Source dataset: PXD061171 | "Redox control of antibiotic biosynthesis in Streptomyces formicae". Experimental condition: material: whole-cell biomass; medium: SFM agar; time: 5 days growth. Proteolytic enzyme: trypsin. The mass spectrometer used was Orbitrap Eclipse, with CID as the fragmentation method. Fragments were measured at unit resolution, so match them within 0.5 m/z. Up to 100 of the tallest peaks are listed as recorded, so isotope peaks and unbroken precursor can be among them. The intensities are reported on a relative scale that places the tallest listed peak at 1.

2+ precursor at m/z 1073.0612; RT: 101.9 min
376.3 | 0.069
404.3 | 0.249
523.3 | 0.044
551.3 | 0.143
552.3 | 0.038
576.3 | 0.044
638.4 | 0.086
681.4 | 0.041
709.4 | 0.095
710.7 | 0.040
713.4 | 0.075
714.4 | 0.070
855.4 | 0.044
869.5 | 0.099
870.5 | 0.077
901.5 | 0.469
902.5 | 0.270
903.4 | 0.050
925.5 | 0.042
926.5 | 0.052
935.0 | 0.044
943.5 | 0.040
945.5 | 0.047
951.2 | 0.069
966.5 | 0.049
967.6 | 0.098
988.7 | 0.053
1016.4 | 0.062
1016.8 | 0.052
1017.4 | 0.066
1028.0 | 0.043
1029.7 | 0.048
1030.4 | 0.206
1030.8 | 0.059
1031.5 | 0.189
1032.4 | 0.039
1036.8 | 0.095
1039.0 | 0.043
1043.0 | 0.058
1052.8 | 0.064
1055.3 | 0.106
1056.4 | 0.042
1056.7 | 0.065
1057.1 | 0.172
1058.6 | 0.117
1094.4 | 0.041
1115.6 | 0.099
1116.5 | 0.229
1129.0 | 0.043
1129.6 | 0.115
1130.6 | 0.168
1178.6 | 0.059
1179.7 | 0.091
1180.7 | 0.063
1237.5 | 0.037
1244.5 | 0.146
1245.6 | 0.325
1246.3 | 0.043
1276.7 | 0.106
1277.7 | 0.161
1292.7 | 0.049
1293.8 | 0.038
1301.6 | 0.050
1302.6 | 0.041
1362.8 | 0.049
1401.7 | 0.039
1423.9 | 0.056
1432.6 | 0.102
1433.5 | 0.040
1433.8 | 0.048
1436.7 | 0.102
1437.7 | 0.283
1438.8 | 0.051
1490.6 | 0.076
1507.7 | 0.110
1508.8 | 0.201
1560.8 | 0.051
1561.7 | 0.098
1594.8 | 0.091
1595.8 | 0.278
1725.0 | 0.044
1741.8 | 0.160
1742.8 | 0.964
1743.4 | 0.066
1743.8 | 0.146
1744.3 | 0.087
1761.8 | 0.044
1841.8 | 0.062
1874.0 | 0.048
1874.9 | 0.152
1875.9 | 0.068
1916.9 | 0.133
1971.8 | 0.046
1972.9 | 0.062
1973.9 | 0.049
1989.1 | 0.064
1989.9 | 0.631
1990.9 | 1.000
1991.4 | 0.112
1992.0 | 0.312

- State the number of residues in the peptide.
  Number of residues: 17.

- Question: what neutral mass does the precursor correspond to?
  Multiplying (m/z − 1.00728) by 2 gives a neutral mass of 2144.108 Da.

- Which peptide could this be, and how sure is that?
  (+304.21)-VFSAC(+57.02)FVEGMGASLLPR
Conf.: 99%

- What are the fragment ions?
  a1 at 376.3; b1 at 404.3; a2 at 523.3; b2 at 551.3; b2 M+1 at 552.3; b3 at 638.4; a4 at 681.4; b4 at 709.4; y7 at 713.4; b5 at 869.5; y9 at 901.5; y9 M+1 at 902.5; a6 at 988.7; b6 at 1016.4; y10 at 1030.4; b7 at 1115.6; y11 at 1129.6; b8 at 1244.5; y12 at 1276.7; b9 at 1301.6; b9 M+1 at 1302.6; b10 at 1432.6; b10 M+1 at 1433.5; y13 at 1436.7; y14 at 1507.7; b12 at 1560.8; y15 at 1594.8; y16 at 1741.8; b14-H2O at 1742.8; b15 at 1874.0

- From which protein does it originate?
  Monooxygenase (KY5_6676, A0A291QJQ1), residues 212 to 228.

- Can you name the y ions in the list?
  y7, y9, y10, y11, y12, y13, y14, y15 and y16.

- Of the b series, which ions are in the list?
  b1, b2, b3, b4, b5, b6, b7, b8, b9, b10, b12 and b15.